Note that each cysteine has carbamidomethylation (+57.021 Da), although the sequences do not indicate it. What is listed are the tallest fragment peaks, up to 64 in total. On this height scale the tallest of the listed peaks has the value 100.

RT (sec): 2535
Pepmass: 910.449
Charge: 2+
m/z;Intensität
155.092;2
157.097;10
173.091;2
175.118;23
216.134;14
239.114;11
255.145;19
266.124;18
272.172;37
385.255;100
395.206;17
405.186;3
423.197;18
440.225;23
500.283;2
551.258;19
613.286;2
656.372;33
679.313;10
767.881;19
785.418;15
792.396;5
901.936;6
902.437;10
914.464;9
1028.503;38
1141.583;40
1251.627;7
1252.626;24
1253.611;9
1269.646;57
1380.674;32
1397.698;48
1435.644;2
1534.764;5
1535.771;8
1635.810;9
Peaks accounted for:
385.255,y3
1269.646,y11
1397.698,y12
1141.583,y10
1028.503,y9
272.172,y2
656.372,y6
1380.674,y12-NH3
1252.626,y11-NH3
175.118,y1
551.258,b5
255.145,y2-NH3
767.881,y13++
423.197,b4
266.124,int HQ
395.206,a4
785.418,y7
239.114,int TH
679.313,b6
157.097,a2
902.437,precursor-NH3++ 13C
1635.810,y14
914.464,y8
1535.771,y13 13C
1251.627,y11-H2O
901.936,precursor-NH3++
1534.764,y13
792.396,b7
405.186,b4-H2O
500.283,y4
1435.644,b13
Best candidate: SPTHQQLNEEGVDLPR
Probability: 0.99
Other contenders: none
Bonds covered: 13 of 15
Precursor neutral mass: 1818.883 Da
Residues whose order the peaks leave open: S1-P2, G11-V12

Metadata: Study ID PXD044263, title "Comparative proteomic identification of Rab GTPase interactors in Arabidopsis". The sample was sourced from Arabidopsis thaliana. Experimental condition: strain: Col-0; material: roots; treatment: naphthyl acetic acid; dose: 5 µM; time: 3 days after treatment (17 days growth); medium: 0.3x Murashige and Skoog, 1% sucrose, liquid; extract: anti-GFP co-immunoprecipitation of crosslinked microsomes. Digestion was done with trypsin. Spectrometer: Q Exactive.